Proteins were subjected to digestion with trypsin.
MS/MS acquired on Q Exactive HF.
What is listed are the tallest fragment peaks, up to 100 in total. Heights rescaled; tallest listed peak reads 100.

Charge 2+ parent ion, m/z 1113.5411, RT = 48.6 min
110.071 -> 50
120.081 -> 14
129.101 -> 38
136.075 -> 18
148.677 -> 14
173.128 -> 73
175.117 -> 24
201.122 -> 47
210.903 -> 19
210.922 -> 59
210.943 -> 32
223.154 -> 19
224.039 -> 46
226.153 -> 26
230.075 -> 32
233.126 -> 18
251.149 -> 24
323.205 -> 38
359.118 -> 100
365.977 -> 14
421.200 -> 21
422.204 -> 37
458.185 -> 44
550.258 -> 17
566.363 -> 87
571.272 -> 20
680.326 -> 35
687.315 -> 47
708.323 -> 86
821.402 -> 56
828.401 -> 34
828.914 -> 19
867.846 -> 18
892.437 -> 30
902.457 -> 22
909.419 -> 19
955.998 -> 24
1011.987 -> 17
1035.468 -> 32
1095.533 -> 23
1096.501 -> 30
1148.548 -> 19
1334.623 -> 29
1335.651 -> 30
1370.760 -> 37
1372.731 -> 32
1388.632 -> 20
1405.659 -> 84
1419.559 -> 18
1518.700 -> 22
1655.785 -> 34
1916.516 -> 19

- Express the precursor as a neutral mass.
  The neutral mass is 2225.068 Da, from (m/z − 1.00728) × 2.

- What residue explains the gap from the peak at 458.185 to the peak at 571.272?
  The match is leucine or isoleucine (L/I): gap 113.087, residue mass 113.084.

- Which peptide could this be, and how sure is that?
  {"DNEVLHLAWLNSFHQSGMK": "near certain, 99%"}

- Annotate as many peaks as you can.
  110.071  H immonium
120.081  F immonium
129.101  y1-H2O
223.154  internal-LH-CO
230.075  b2
251.149  internal-LH
359.118  b3
422.204  y4
458.185  b4
550.258  y5
571.272  b5
687.315  y6
708.323  b6
821.402  b7
828.401  y14²⁺
892.437  b8
1035.468  y9
1148.548  y10
1334.623  y11
1388.632  y12-NH3
1405.659  y12
1655.785  y14

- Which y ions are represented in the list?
  y4, y5, y6, y9, y10, y11, y12 and y14.

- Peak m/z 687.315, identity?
  m/z 687.315 is y6: the last 6 residues (HQSGMK), charge 1+.

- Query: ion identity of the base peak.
  m/z 359.118 is identified as b3, representing the first 3 residues (DNE), charge 1+.